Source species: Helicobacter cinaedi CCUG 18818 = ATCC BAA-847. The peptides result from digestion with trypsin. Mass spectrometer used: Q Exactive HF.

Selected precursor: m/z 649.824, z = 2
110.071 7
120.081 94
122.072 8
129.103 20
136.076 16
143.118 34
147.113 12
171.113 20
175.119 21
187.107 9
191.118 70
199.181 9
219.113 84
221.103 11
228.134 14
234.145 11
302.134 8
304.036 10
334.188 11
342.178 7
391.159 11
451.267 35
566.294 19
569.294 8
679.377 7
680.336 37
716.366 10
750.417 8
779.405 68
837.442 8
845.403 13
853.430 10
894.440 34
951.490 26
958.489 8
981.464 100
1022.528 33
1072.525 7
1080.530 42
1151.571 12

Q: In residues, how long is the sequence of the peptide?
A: 11 amino acid residues.

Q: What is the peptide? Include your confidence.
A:
1. FAVSDVNDLYR (secure, 99%)

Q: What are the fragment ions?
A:
y1: 175.119
y3: 451.267
y4: 566.294
y5: 680.336
y6: 779.405
y7: 894.440
y8: 981.464
y9: 1080.530
y10: 1151.571
b2: 219.113
a2: 191.118
int(AV-CO): 143.118
int(AV): 171.113
int(VS): 187.107
int(VSD): 302.134
imm. F: 120.081
imm. Y: 136.076

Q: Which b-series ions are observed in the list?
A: b2.

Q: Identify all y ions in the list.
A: y1, y3, y4, y5, y6, y7, y8, y9 and y10.

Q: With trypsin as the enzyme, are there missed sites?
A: No missed sites.